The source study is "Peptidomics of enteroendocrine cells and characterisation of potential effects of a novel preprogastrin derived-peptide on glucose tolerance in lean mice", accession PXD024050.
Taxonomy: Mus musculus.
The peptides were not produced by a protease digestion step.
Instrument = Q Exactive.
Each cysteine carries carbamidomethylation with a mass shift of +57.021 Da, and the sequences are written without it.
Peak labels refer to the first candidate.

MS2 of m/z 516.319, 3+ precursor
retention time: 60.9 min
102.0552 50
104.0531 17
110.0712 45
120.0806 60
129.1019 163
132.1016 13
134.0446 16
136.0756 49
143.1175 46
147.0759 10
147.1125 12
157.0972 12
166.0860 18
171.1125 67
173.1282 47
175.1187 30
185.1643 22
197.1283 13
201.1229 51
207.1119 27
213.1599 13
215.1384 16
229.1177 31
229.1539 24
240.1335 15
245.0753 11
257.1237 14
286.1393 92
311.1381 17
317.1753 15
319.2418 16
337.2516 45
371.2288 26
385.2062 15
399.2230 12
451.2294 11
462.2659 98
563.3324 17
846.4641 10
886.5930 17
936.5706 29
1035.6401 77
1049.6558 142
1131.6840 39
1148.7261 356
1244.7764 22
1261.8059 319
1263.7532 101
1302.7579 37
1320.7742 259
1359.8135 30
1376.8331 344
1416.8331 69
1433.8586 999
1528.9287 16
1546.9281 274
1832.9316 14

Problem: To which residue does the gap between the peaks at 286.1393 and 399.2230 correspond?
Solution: They sit 113.0837 apart, and that matches leucine or isoleucine (L/I) (residue mass 113.0841).

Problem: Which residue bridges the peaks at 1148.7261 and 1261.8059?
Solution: The spacing of 113.0798 matches leucine or isoleucine (L/I), whose residue mass is 113.0841.

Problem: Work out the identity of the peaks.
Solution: 132.1016 is y1 | 136.0756 is imm(Y) | 143.1175 is a2 | 171.1125 is b2 | 185.1643 is internal IV-CO | 201.1229 is internal DI-CO | 213.1599 is internal IV | 229.1177 is internal DI | 286.1393 is b3 | 371.2288 is a4 | 385.2062 is internal GDIV | 399.2230 is b4 | 886.5930 is y7 | 1049.6558 is y8 | 1148.7261 is y9 | 1244.7764 is y10-NH3 | 1261.8059 is y10 | 1359.8135 is y11-NH3 | 1376.8331 is y11 | 1416.8331 is y12-NH3 | 1433.8586 is y12

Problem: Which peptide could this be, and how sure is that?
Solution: LGDIVYKRVSKRI, 99%

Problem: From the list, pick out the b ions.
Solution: b2, b3 and b4.

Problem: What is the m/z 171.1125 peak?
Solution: At m/z 171.1125: b2, corresponding to the first 2 residues (LG), charge 1+.

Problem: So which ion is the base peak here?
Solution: The peak at m/z 1433.8586 belongs to y12, i.e. the last 12 residues (GDIVYKRVSKRI), charge 1+.

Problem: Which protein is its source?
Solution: Fatty acid-binding protein, liver (Fabp1, P12710), residues 115 to 127.